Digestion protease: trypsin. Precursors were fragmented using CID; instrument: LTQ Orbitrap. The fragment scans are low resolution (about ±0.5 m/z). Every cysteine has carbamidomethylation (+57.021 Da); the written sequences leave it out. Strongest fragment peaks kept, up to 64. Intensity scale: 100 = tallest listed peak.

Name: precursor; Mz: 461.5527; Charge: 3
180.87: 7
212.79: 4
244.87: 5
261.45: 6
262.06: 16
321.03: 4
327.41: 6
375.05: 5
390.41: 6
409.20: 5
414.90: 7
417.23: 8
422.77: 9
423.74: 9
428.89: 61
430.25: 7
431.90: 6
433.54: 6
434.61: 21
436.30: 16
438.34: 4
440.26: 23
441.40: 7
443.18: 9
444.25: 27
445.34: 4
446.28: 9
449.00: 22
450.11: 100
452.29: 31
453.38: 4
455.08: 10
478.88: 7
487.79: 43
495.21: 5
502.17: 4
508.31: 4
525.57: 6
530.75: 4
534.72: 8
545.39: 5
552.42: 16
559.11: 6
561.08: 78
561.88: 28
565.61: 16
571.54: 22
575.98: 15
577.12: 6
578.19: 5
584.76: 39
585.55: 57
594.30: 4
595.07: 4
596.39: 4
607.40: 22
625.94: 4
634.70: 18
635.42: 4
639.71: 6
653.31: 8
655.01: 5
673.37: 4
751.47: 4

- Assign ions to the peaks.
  {"y4": 495.21, "y5": 596.39, "y6": 653.31, "y9^2": 487.79, "y10^2": 561.08, "y11^2": 634.70, "y11^3": 423.74, "b2": 262.06, "b3": 409.20, "y10-H2O^2": 552.42}

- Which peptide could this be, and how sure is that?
  NM(ox)FGYTGTYKGK (prob. 99%)